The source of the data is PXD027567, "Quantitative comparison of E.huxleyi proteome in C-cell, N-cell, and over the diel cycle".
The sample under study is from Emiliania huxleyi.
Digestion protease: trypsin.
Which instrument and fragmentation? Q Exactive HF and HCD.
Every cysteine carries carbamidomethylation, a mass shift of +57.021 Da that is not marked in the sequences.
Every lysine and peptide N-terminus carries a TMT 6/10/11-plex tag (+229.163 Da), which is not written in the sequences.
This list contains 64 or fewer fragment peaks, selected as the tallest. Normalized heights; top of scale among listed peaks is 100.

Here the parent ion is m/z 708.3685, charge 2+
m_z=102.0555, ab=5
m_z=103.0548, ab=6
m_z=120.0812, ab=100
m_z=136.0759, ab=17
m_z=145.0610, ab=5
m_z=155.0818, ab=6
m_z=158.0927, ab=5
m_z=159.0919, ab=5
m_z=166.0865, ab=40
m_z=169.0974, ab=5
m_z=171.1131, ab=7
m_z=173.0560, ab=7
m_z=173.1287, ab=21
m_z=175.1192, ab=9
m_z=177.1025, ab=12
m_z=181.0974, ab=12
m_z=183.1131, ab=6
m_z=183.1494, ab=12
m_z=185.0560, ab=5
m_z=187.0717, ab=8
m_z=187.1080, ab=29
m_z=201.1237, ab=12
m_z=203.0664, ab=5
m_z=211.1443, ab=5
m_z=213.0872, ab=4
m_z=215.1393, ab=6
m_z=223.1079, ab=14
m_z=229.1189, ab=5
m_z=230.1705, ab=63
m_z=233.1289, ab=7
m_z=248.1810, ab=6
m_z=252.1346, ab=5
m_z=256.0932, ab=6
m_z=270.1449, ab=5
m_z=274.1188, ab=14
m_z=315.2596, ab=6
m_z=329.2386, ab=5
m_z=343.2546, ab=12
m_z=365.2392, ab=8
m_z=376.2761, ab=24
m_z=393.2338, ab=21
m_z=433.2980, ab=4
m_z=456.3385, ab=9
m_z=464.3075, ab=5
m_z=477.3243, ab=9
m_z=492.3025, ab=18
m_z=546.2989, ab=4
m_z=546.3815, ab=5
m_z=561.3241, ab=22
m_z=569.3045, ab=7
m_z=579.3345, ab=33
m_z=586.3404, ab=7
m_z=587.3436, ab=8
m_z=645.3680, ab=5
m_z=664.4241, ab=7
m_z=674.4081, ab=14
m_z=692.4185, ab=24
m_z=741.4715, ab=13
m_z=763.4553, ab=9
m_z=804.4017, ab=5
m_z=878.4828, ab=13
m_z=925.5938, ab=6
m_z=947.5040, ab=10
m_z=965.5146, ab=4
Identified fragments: y1 (166.0865) | y2 (223.1079) | b1 (393.2338) | b2 (492.3025) | b3 (579.3345) | b4 (692.4185) | b5 (763.4553) | b6 (878.4828) | b7 (965.5146) | b3-H2O (561.3241) | b4-H2O (674.4081) | b7-H2O (947.5040) | a1 (365.2392) | a2 (464.3075) | a4 (664.4241) | internal-DG-CO (145.0610) | internal-VS-H2O (169.0974) | internal-DG (173.0560) | internal-SL-CO (173.1287) | internal-SL-H2O (183.1131) | internal-DS-H2O (185.0560) | internal-AD (187.0717) | internal-VS (187.1080) | internal-SL (201.1237) | internal-DS (203.0664) | internal-ID (229.1189) | immonium F (120.0812) | immonium Y (136.0759) | tag ion (230.1705)
Candidates, best first:
1. YVSLADSIDGF: 0.99
PTMs: only the fixed ones
Monoisotopic mass: 1414.7183 Da
Mass error: +2.9 ppm
Matched intensity: 67%
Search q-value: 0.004
From protein: ATP synthase subunit beta, chloroplastic (atpB, Q4G3C8)
Location: 431-441
Neutral mass: 1414.722 Da